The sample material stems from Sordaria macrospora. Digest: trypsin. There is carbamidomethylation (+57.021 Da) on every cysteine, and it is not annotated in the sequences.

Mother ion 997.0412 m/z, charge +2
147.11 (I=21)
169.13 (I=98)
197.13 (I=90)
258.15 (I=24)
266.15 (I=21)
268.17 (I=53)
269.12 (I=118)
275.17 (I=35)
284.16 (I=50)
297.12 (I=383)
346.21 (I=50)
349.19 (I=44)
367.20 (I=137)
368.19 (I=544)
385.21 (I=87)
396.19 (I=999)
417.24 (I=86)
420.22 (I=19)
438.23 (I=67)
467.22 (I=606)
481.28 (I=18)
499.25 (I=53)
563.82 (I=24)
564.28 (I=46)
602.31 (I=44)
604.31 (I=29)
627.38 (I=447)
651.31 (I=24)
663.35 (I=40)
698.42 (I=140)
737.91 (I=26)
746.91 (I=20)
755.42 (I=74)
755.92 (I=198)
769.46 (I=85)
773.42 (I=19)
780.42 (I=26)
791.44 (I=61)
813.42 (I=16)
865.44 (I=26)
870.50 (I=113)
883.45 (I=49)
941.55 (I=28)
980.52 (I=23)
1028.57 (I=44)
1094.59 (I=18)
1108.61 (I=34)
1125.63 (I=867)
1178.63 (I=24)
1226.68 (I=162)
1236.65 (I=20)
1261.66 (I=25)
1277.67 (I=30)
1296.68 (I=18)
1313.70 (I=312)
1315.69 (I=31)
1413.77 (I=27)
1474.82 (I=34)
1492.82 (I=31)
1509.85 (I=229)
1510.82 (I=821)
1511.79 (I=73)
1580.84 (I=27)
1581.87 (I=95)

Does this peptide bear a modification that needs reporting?
No, none.

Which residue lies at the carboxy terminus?
K (lysine).

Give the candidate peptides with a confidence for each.
1. QGGAVAPVSTPSATAAPIAAQK, probability 99%

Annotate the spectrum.
  147.11 y1
  169.13 int PV-28
  197.13 int PV
  258.15 y2-17
  266.15 int PVS-18
  268.17 int VAP
  275.17 y2
  284.16 int PVS
  297.12 b4-17
  346.21 y3
  385.21 int PVST
  396.19 b5-17
  417.24 y4
  467.22 b6-17
  481.28 int PIAAQ
  499.25 int PSATAA
  564.28 b7-17
  627.38 y6
  663.35 b8-17
  698.42 y7
  746.91 y16-17(2+)
  755.42 y16(2+)
  769.46 y8
  870.50 y9
  941.55 y10
  1028.57 y11
  1108.61 y12-17
  1125.63 y12
  1226.68 y13
  1296.68 y14-17
  1313.70 y14
  1492.82 y16-17
  1509.85 y16

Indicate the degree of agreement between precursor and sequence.
That is an error of +1.9 ppm, since the calculated m/z is 997.0393.